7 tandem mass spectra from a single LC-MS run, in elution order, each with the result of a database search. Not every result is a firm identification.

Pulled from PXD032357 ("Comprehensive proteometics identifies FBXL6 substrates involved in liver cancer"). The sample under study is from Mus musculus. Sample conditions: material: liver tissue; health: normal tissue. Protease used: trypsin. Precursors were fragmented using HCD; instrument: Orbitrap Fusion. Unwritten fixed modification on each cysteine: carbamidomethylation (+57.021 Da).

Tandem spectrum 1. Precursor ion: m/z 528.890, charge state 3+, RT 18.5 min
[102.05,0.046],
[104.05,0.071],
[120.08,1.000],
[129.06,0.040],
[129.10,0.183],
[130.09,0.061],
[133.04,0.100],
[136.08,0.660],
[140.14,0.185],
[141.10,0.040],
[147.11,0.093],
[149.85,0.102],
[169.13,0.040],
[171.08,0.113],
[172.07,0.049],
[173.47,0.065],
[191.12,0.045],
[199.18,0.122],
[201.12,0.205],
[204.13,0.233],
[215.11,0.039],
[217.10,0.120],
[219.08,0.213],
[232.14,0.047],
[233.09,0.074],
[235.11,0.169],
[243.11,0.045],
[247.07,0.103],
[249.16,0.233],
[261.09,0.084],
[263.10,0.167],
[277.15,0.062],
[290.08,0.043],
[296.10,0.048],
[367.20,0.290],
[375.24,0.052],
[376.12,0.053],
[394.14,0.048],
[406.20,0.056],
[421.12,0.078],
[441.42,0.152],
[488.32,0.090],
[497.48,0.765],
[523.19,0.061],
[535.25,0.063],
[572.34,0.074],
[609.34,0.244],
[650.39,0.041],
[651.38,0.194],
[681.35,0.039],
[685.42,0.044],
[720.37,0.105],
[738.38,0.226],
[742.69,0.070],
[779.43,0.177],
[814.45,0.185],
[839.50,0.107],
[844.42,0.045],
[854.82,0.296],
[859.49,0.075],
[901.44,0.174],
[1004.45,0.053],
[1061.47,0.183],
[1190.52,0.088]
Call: FDMECYEK[GG]YGK isolated at M+1
Probability: 0.99
Interpreted peaks: 147.11 (y(1) +K); 204.13 (y(2) +G); 367.20 (y(3) +Y); 609.34 (y(4) +K[GG]); 738.38 (y(5) +E); 901.44 (y(6) +Y); 1061.47 (y(7) +C); 1190.52 (y(8) +E); 263.10 (b(2) +FD); 394.14 (b(3) +M); 523.19 (b(4) +E); 129.10 (y(1)-H2O); 130.09 (y(1)-NH3); 720.37 (y(5)-H2O); 235.11 (a(2)); 219.08 (int DM-CO); 233.09 (int ME-CO); 247.07 (int DM); 261.09 (int ME); 290.08 (int EC); 376.12 (int DME); 421.12 (int MEC); 535.25 (int YEK[GG]); 102.05 (Imm-E); 104.05 (Imm-M); 120.08 (Imm-F); 133.04 (Imm-C(cam)); 136.08 (Imm-Y)

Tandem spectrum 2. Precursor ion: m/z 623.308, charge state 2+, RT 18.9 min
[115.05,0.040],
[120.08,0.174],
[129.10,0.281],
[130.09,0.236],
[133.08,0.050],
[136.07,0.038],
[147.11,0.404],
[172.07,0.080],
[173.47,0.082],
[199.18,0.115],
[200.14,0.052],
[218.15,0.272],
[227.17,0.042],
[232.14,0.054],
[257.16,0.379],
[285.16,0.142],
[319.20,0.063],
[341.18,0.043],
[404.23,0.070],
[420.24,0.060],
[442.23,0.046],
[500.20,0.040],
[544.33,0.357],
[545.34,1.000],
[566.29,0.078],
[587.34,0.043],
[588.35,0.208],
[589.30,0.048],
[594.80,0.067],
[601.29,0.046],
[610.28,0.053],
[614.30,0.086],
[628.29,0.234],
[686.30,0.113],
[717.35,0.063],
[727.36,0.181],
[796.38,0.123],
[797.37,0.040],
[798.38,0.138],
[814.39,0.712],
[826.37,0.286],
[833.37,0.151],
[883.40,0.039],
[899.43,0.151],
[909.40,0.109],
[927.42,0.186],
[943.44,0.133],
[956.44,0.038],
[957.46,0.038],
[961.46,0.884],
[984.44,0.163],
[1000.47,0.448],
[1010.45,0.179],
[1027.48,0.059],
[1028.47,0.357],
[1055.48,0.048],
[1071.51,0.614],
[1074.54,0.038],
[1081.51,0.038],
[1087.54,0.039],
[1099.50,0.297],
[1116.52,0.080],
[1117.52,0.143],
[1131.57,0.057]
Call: GGGLFSVGETTAK with a sodium ion in place of a proton (+21.982 Da) (unlocalised)
Probability: 0.90
Interpreted peaks: 147.11 (y(1) +K); 218.15 (y(2) +A); 319.20 (y(3) +T); 420.24 (y(4) +T); 628.29 (y(6) +GE[Cation:Na]); 727.36 (y(7) +V); 814.39 (y(8) +S); 961.46 (y(9) +F); 1074.54 (y(10) +L); 1131.57 (y(11) +G); 566.29 (y(11)^2); 594.80 (y(12)^2 +G); 115.05 (b(2) +GG); 172.07 (b(3) +G); 285.16 (b(4) +L); 826.37 (b(9)); 927.42 (b(10) +T); 1028.47 (b(11) +T); 1099.50 (b(12) +A); 129.10 (y(1)-H2O); 130.09 (y(1)-NH3); 200.14 (y(2)-H2O); 610.28 (y(6)-H2O); 796.38 (y(8)-H2O); 797.37 (y(8)-NH3); 943.44 (y(9)-H2O); 909.40 (b(10)-H2O); 1010.45 (b(11)-H2O); 257.16 (a(4)); 798.38 (a(9)); 899.43 (a(10)); 1000.47 (a(11)); 1071.51 (a(12)); 614.30 (precursor-H2O^2); 120.08 (Imm-F)

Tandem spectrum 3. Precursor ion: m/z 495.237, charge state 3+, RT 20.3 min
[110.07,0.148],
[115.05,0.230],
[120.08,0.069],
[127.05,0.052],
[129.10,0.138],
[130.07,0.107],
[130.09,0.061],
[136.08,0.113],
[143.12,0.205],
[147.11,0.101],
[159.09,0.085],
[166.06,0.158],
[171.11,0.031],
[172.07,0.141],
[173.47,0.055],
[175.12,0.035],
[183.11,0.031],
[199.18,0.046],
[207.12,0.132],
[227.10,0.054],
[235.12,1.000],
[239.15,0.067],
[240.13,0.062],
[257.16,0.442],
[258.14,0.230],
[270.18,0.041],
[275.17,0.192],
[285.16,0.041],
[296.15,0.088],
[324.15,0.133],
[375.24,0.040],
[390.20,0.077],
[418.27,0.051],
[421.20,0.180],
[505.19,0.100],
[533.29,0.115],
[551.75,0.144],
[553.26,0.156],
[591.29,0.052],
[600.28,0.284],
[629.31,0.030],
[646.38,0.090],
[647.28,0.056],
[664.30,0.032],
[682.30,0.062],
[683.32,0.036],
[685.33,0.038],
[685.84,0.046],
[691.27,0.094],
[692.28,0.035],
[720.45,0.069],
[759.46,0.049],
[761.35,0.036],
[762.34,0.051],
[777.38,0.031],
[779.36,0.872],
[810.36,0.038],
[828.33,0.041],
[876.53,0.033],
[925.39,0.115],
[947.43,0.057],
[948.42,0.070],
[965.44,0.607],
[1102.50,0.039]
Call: GGGLPHWPEYDQK
Probability: 0.99
Specificity: one end was not made by the enzyme
Interpreted peaks: 147.11 (y(1) +K); 275.17 (y(2) +Q); 390.20 (y(3) +D); 553.26 (y(4) +Y); 682.30 (y(5) +E); 779.36 (y(6) +P); 965.44 (y(7) +W); 1102.50 (y(8) +H); 551.75 (y(8)^2); 600.28 (y(9)^2 +P); 685.33 (y(11)^2 +GL); 115.05 (b(2) +GG); 172.07 (b(3) +G); 285.16 (b(4) +L); 129.10 (y(1)-H2O); 130.09 (y(1)-NH3); 257.16 (y(2)-H2O); 258.14 (y(2)-NH3); 664.30 (y(5)-H2O); 761.35 (y(6)-H2O); 947.43 (y(7)-H2O); 948.42 (y(7)-NH3); 143.12 (int GL-CO); 171.11 (int GL); 207.12 (int PH-CO); 227.10 (int PE); 235.12 (int PH); 296.15 (int HW-CO); 324.15 (int HW); 421.20 (int PHW); 505.19 (int PEYD); 810.36 (int PHWPEY); 110.07 (Imm-H); 136.08 (Imm-Y); 159.09 (Imm-W); 685.84 (y(11)^2 13C)

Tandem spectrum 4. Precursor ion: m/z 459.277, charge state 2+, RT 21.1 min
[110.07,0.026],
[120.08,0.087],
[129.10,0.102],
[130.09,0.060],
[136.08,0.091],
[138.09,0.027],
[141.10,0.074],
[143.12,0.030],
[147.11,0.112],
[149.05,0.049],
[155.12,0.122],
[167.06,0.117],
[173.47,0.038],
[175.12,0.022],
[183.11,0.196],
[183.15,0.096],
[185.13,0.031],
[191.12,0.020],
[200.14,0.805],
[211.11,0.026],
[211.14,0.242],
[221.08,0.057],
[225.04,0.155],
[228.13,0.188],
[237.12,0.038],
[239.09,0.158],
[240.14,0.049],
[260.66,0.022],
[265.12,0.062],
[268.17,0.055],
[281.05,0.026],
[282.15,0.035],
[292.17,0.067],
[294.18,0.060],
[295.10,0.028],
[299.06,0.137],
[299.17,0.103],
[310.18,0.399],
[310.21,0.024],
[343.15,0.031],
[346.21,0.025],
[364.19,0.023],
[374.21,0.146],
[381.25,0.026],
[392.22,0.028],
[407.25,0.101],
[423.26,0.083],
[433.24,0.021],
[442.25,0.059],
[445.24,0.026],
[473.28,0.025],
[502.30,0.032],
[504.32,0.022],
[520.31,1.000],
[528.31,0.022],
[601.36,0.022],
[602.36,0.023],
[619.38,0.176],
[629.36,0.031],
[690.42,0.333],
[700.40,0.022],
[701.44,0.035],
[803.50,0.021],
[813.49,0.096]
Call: NLAVPLYK
Probability: 0.99
Specificity: one end was not made by the enzyme
Interpreted peaks: 147.11 (y(1) +K); 310.18 (y(2) +Y); 423.26 (y(3) +L); 520.31 (y(4) +P); 260.66 (y(4)^2); 619.38 (y(5) +V); 690.42 (y(6) +A); 803.50 (y(7) +L); 228.13 (b(2) +NL); 299.17 (b(3) +A); 129.10 (y(1)-H2O); 130.09 (y(1)-NH3); 292.17 (y(2)-H2O); 502.30 (y(4)-H2O); 211.11 (b(2)-NH3); 282.15 (b(3)-NH3); 200.14 (a(2)); 183.15 (int PL-CO); 185.13 (int LA); 211.14 (int PL); 268.17 (int AVP); 310.21 (int VPL); 374.21 (int PLY); 381.25 (int LAVP); 473.28 (int VPLY); 136.08 (Imm-Y)

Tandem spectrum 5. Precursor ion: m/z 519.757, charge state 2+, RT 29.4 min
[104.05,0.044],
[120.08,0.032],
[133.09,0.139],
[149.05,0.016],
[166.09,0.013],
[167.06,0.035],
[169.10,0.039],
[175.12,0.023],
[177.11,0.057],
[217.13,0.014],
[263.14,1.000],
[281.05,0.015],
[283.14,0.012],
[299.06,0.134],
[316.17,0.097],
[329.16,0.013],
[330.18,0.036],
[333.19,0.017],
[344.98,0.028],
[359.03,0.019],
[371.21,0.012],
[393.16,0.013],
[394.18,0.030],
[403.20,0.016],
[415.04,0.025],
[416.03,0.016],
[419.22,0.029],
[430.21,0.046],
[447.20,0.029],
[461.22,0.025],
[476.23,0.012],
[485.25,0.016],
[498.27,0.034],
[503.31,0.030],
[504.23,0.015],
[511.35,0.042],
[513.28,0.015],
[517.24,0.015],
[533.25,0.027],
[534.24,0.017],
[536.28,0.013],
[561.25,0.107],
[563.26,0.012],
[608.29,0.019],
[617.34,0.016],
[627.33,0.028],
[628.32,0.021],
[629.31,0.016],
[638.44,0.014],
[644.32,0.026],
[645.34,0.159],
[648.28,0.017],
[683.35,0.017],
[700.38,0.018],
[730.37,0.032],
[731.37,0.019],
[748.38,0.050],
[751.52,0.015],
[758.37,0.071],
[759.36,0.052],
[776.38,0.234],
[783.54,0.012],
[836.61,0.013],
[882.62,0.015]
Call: K[GG]SPAFMPF
Probability: 0.98
Specificity: one end was not made by the enzyme
Interpreted peaks: 166.09 (y(1) +F); 263.14 (y(2) +P); 394.18 (y(3) +M); 330.18 (b(2) +K[GG]S); 498.27 (b(4) +PA); 645.34 (b(5) +F); 776.38 (b(6) +M); 627.33 (b(5)-H2O); 758.37 (b(6)-H2O); 617.34 (a(5)); 748.38 (a(6)); 169.10 (int PA); 316.17 (int PAF); 403.20 (int SPAF); 447.20 (int PAFM); 104.05 (Imm-M); 120.08 (Imm-F)

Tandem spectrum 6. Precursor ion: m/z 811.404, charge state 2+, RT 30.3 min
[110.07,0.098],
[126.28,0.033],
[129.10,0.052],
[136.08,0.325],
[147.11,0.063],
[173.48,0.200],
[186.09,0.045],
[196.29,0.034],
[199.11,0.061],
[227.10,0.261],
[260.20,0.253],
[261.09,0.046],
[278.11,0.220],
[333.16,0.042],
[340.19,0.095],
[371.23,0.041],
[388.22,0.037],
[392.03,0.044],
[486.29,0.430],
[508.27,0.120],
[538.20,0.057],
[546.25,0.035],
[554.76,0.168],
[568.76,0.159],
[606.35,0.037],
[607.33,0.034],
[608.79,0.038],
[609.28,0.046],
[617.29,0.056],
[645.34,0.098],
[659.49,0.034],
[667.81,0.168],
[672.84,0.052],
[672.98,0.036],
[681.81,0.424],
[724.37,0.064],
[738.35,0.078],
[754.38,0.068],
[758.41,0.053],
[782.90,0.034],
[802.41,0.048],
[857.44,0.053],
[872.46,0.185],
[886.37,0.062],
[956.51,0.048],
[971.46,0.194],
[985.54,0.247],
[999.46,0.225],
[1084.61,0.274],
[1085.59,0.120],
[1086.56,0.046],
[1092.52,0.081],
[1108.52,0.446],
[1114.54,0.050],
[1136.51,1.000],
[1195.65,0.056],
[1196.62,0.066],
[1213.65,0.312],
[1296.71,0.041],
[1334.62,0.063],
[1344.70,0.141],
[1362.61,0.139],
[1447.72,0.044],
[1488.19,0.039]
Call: unknown

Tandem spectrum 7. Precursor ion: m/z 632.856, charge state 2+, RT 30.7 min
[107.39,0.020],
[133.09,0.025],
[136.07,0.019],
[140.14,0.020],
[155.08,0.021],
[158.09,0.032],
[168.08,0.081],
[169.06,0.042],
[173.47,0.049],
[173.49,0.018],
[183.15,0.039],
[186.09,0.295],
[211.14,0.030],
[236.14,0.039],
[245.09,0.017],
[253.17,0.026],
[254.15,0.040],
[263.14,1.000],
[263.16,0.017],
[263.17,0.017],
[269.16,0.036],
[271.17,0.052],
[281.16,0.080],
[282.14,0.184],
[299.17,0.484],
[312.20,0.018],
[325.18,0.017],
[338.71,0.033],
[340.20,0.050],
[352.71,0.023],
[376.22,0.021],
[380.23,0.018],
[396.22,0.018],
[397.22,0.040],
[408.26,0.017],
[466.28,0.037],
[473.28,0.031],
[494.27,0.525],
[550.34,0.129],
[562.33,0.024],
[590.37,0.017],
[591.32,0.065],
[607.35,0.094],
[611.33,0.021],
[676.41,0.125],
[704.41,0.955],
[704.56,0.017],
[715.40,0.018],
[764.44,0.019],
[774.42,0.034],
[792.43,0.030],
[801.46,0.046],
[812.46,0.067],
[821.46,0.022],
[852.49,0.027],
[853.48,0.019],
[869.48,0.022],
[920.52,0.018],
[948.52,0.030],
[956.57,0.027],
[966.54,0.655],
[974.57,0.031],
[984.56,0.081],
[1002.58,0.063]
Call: QGIPGPK[GG]PLPF
Probability: 0.99
Specificity: one end was not made by the enzyme
Interpreted peaks: 263.14 (y(2) +PF); 376.22 (y(3) +L); 473.28 (y(4) +P); 812.46 (y(6) +PK[GG]); 869.48 (y(7) +G); 966.54 (y(8) +P); 186.09 (b(2) +QG); 299.17 (b(3) +I); 396.22 (b(4) +P); 792.43 (b(7) +GPK[GG]); 1002.58 (b(9) +PL); 168.08 (b(2)-H2O); 169.06 (b(2)-NH3); 281.16 (b(3)-H2O); 282.14 (b(3)-NH3); 774.42 (b(7)-H2O); 984.56 (b(9)-H2O); 158.09 (a(2)); 271.17 (a(3)); 764.44 (a(7)); 155.08 (int PG); 183.15 (int IP-CO); 211.14 (int IP); 312.20 (int PK[GG]-CO); 325.18 (int GIPG); 340.20 (int PK[GG]); 397.22 (int GPK[GG]); 494.27 (int PGPK[GG]); 550.34 (int PK[GG]PL); 591.32 (int PGPK[GG]P); 704.41 (int PGPK[GG]PL)